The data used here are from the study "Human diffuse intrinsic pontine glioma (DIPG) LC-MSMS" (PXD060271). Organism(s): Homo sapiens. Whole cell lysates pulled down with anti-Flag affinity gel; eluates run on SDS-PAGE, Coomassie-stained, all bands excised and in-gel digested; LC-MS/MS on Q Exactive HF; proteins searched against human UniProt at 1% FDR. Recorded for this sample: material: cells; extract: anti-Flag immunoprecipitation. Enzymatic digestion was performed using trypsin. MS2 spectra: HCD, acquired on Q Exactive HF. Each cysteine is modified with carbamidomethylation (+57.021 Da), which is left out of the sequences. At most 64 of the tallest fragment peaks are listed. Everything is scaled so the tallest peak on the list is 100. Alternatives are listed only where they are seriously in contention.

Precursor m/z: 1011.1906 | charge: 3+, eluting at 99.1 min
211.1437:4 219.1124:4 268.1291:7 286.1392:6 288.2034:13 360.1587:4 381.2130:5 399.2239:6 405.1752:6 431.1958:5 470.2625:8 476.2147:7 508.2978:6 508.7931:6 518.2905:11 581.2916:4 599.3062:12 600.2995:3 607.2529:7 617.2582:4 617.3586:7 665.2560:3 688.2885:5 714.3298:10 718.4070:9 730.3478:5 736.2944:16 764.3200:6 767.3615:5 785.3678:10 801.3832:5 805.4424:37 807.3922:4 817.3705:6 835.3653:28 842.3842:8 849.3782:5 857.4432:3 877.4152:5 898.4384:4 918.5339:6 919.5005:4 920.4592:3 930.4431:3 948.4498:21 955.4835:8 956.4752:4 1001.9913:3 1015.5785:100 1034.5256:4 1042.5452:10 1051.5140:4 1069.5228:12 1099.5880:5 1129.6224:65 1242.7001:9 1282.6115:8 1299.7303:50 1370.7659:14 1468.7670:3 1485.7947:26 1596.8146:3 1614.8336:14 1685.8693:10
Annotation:
ion	m/z
y_2 +LR	288.2034
y_4 +TE	518.2905
y_5 +V	617.3586
y_6 +T	718.4070
y_7 +S	805.4424
y_8 +I	918.5339
y_9 +P	1015.5785
y_9^2	508.2978
y_10 +N	1129.6224
y_11 +L	1242.7001
y_12 +G	1299.7303
y_13 +A	1370.7659
y_14 +N[Deamidated]	1485.7947
y_15 +E	1614.8336
y_16 +A	1685.8693
y_20^2	1042.5452
b_2 +AF	219.1124
b_4 +AD	405.1752
b_5 +A	476.2147
b_6 +M	607.2529
b_7 +E	736.2944
b_8 +V	835.3653
b_9 +I	948.4498
y_14-NH3	1468.7670
y_15-H2O	1596.8146
b_9-H2O	930.4431
a_9	920.4592
internal-IP	211.1437
internal-PST-H2O	268.1291
internal-PST	286.1392
internal-MEV	360.1587
internal-IPST	399.2239
internal-AMEV	431.1958
internal-PSTLA	470.2625
internal-PSTLAE	599.3062
Shortlist:
1. AFADAMEVIPSTLAEN[Deamidated]AGLNPISTVTELR: 0.99
Mods: deamidation on N16
Calculated monoisotopic mass: 3030.5220 Da
Mass error: +9.2 ppm
Share of listed intensity explained: 77%
Bond coverage: 21 of 28
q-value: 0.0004
Protein's organism: Homo sapiens